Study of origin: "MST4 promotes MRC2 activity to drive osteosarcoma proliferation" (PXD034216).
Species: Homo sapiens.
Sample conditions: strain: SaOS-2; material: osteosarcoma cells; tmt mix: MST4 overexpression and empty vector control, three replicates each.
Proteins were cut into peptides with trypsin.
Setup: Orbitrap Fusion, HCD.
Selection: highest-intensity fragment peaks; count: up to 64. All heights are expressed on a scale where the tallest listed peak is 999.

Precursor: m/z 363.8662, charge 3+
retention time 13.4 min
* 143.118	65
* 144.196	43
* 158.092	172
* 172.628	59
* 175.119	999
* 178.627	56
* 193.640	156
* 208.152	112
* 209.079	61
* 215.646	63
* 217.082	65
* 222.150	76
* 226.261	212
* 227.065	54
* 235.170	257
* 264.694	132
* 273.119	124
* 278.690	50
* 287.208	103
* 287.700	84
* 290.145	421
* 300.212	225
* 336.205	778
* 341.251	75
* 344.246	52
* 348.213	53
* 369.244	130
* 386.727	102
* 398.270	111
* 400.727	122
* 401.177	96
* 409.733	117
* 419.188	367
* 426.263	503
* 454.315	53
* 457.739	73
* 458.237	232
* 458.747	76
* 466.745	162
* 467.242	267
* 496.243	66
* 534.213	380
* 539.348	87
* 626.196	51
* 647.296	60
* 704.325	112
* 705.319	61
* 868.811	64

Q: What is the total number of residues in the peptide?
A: Residue count: 7.

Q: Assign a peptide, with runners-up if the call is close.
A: (+229.16)-RGLDEDR (prob. 99%)

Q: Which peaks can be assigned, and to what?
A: 175.119 -> y(1) +R, 290.145 -> y(2) +D, 419.188 -> y(3) +E, 534.213 -> y(4) +D, 647.296 -> y(5) +L, 704.325 -> y(6) +G, 193.640 -> b(1)++ +(+229.16)-R, 222.150 -> b(2)++ +G, 278.690 -> b(3)++ +L, 336.205 -> b(4)++ +D, 400.727 -> b(5)++ +E, 458.237 -> b(6)++ +D, 158.092 -> y(1)-NH3, 273.119 -> y(2)-NH3, 401.177 -> y(3)-H2O, 426.263 -> b(2)-NH3, 539.348 -> b(3)-NH3

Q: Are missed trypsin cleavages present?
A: The number of missed sites is 1: after R1.